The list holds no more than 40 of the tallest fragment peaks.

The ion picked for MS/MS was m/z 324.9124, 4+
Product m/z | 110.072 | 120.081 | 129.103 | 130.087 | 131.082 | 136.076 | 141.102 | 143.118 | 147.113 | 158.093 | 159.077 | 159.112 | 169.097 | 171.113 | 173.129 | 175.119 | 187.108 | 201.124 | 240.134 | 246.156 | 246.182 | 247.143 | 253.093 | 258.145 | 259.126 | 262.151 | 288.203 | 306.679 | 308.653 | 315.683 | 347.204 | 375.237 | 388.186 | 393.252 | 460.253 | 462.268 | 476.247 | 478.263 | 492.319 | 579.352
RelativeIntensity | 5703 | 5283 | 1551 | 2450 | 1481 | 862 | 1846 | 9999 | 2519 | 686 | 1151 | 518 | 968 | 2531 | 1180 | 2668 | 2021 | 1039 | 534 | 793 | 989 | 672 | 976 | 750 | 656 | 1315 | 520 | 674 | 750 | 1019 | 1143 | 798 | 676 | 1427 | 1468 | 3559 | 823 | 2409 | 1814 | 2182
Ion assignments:
m/z 175.119: y1 +R
m/z 246.156: y2 +A
m/z 347.204: y3 +T
m/z 253.093: b2 +HD
m/z 158.093: y1-NH3
m/z 110.072: Imm-H
m/z 120.081: Imm-F
m/z 136.076: Imm-Y
Best candidate: HDLHYHFTAR
Confidence: 90%
Precursor error: +3.5 ppm; Protein: Contactin-associated protein 1 (Cntnap1, O54991); Position in protein: 136-145; Organism: Mus musculus; Residues whose order the peaks leave open: H1-D2, L3-F7

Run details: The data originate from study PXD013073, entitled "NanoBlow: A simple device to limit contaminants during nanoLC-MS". The sample originates from Mus musculus. The sample: material: brain tryptic digest; dose: 100 ng peptide injected. Digest: trypsin. MS2 spectra: HCD, acquired on Q Exactive.